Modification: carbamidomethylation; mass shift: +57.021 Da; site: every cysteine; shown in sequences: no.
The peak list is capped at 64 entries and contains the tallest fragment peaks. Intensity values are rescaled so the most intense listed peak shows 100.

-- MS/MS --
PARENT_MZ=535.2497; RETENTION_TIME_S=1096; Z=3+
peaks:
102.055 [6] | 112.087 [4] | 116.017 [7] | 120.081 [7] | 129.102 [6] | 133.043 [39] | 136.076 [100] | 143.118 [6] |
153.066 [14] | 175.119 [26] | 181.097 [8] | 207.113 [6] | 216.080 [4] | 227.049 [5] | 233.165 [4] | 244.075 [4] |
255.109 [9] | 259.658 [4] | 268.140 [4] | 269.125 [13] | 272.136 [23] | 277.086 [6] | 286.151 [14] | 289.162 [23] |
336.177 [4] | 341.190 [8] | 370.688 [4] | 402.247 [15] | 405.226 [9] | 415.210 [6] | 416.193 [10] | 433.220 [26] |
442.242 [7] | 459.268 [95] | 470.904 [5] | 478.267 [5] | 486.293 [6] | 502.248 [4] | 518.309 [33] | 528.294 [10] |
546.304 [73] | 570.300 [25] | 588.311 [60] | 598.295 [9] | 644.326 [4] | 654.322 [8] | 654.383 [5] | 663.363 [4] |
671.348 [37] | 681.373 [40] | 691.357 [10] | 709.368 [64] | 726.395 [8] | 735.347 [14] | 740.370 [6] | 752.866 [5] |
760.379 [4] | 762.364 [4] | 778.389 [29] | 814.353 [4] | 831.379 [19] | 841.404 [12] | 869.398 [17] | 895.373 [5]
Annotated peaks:
y1 +R: 175.119
y2 +N: 289.162
y3 +I: 402.247
y4 +G: 459.268
y5 +E: 588.311
y6 +M[Oxidation]: 735.347
y7 +C: 895.373
b2 +ER: 286.151
b3 +F: 433.220
b4 +L: 546.304
b5 +Y: 709.368
b6 +C: 869.398
y2-NH3: 272.136
y4-NH3: 442.242
y5-H2O: 570.300
y6-CH4SO: 671.348
y7-CH4SO: 831.379
b2-H2O: 268.140
b2-NH3: 269.125
b3-H2O: 415.210
b3-NH3: 416.193
b4-H2O: 528.294
b5-H2O: 691.357
a1: 102.055
a3: 405.226
a4: 518.309
a5: 681.373
a6: 841.404
int(M[Oxidation]E): 277.086
imm(R-NH3): 112.087
imm(F): 120.081
imm(C(cam)): 133.043
imm(Y): 136.076
Leading candidate: ERFLYCM[Oxidation]EGINR
Confidence: 99%
Molecular formula: C68H106N20O21S2; Mass error: -0.6 ppm; Matched intensity: 81%; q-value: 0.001; Taxon: Phaeodactylum tricornutum; Neutral mass: 1602.727 Da

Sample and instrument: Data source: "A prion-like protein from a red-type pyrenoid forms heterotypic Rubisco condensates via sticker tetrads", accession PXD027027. The analysed material came from Phaeodactylum tricornutum CCAP 1055/1. Sample conditions: strain: CCAP 1055/1; material: cells, soluble lysate fraction; extract: anti-Rubisco co-immunoprecipitation. The proteins had been digested by trypsin. Peptides were fragmented with HCD and the spectra were recorded on Q Exactive.